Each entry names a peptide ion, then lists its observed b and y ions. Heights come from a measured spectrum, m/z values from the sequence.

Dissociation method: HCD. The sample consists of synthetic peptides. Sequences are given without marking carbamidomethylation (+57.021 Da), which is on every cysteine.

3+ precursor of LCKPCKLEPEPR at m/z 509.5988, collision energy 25
• 175.119 → 60 "y1"
• 249.637 → 170 "y4++"
• 250.138 → 30 "b4++"
• 272.172 → 280 "y2"
• 274.122 → 410 "b2"
• 394.201 → 120 "b6++"
• 401.214 → 20 "y3"
• 402.217 → 20 "b3"
• 450.743 → 190 "b7++"
• 498.267 → 1000 "y4"
• 499.270 → 200 "b4"
• 514.763 → 30 "y8++"
• 515.265 → 610 "b8++"
• 563.290 → 910 "y9++"
• 563.791 → 500 "b9++"
• 627.337 → 740 "y10++"
• 628.312 → 200 "b10++"
• 659.300 → 10 "b5"
• 707.352 → 390 "y11++"
• 740.394 → 110 "y6"
• 787.395 → 50 "b6"
• 868.489 → 20 "y7"
• 900.479 → 20 "b7"
• 1029.522 → 50 "b8"
• 1125.572 → 10 "y9"
• 1126.575 → 10 "b9"

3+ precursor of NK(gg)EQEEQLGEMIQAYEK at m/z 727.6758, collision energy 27
• 147.113 → 170 "y1"
• 276.155 → 120 "y2"
• 357.188 → 190 "b2"
• 436.691 → 120 "b6++"
• 439.219 → 130 "y3"
• 441.723 → 30 "y7++"
• 486.231 → 70 "b3"
• 500.720 → 190 "b7++"
• 510.256 → 280 "y4"
• 534.755 → 70 "y9++"
• 557.262 → 120 "b8++"
• 585.773 → 60 "b9++"
• 614.289 → 130 "b4"
• 638.314 → 360 "y5"
• 650.294 → 130 "b10++"
• 743.332 → 190 "b5"
• 751.398 → 460 "y6"
• 872.374 → 220 "b6"
• 882.439 → 450 "y7"
• 1000.433 → 490 "b7"
• 1011.482 → 250 "y8"
• 1068.503 → 1000 "y9"
• 1113.517 → 100 "b8"
• 1170.539 → 40 "b9"
• 1181.587 → 250 "y10"
• 1299.581 → 80 "b10"

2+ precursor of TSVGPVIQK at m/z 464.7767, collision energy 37
• 147.113 → 202 "y1"
• 189.087 → 727 "b2"
• 275.171 → 515 "y2"
• 288.155 → 10 "b3"
• 292.692 → 212 "y5++"
• 321.203 → 40 "y6++"
• 345.177 → 20 "b4"
• 388.255 → 657 "y3"
• 487.324 → 111 "y4"
• 584.377 → 374 "y5"
• 641.398 → 1000 "y6"
• 740.466 → 293 "y7"
• 827.499 → 81 "y8"

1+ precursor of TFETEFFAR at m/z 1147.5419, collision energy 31
• 175.119 → 710 "y1"
• 249.123 → 220 "b2"
• 378.166 → 480 "b3"
• 393.224 → 180 "y3"
• 479.214 → 130 "b4"
• 540.293 → 790 "y4"
• 608.256 → 300 "b5"
• 755.325 → 200 "b6"
• 770.383 → 1000 "y6"

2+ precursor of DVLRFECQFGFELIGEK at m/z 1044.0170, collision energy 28
• 147.113 → 380 "y1"
• 276.155 → 180 "y2"
• 333.177 → 1000 "y3"
• 446.261 → 460 "y4"
• 484.288 → 110 "b4"
• 559.345 → 350 "y5"
• 626.793 → 140 "b10++"
• 688.388 → 150 "y6"
• 700.327 → 160 "b11++"
• 760.399 → 260 "b6"
• 764.848 → 330 "b12++"
• 821.390 → 120 "b13++"
• 892.477 → 180 "y8"
• 986.503 → 290 "y16++"
• 1048.488 → 240 "b8"
• 1195.556 → 180 "b9"
• 1252.578 → 250 "b10"
• 1327.635 → 130 "y11"
• 1399.646 → 150 "b11"
• 1528.689 → 340 "b12"
• 1641.773 → 170 "b13"
• 1754.857 → 450 "b14"